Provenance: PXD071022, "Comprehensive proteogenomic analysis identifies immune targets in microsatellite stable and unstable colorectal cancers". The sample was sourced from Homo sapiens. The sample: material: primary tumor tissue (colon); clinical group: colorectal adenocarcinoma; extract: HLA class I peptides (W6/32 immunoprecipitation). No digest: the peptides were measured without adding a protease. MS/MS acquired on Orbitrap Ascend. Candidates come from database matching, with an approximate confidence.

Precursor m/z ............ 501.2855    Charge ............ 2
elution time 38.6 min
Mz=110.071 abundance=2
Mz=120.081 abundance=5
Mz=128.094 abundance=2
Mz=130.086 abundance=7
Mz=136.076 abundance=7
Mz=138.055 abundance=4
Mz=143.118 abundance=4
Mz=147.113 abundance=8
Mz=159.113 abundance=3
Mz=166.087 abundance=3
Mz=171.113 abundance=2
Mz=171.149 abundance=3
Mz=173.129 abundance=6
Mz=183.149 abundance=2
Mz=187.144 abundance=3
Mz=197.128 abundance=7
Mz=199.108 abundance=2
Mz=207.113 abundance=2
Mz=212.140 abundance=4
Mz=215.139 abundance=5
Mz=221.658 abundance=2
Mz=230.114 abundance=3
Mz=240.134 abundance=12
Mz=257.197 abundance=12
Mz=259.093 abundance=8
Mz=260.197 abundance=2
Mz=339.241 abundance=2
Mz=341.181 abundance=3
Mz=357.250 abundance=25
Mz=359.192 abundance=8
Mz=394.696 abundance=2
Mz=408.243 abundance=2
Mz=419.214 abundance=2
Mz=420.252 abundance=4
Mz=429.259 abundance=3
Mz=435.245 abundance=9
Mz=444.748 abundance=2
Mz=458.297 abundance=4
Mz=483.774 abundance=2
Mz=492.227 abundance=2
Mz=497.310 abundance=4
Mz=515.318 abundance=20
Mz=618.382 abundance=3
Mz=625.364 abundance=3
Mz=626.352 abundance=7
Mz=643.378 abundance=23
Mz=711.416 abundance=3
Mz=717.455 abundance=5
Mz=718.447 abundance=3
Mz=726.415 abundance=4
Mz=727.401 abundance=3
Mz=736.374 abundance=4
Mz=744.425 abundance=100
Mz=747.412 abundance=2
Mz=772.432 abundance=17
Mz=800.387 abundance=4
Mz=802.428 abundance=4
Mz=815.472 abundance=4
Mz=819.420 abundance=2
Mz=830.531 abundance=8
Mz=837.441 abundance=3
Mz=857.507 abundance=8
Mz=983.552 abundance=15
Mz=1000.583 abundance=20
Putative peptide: GSITQGTPLK
Estimated confidence: near certain
Alternatives: none in contention
Molecular formula: C43H76N12O15
Mass error: +1.1 ppm
Intensity explained: 60%
Backbone bonds with an ion: 8 of 9
Protein match: Nuclear receptor corepressor 2 (NCOR2, Q9Y618)
Position in protein: 1449-1458
Protein's organism: Homo sapiens
Neutral mass: 1000.556 Da
Residues whose order the peaks leave open: G1-S2
Peak identities:
130.086  y(1)-NH3
147.113  y(1)
171.113  int(TP-CO)
187.144  int(IT-CO)
197.128  int(IT-H2O)
199.108  int(TP)
215.139  int(IT)
230.114  int(TQ)
240.134  b(3)-H2O
260.197  y(2)
339.241  y(3)-H2O
341.181  b(4)-H2O
357.250  y(3)
359.192  b(4)
420.252  y(8)-H2O^2+
429.259  y(8)^2+
458.297  y(4)
497.310  y(5)-H2O
515.318  y(5)
625.364  y(6)-H2O
626.352  y(6)-NH3
643.378  y(6)
726.415  y(7)-H2O
727.401  y(7)-NH3
744.425  y(7)
837.441  b(9)-H2O
857.507  y(8)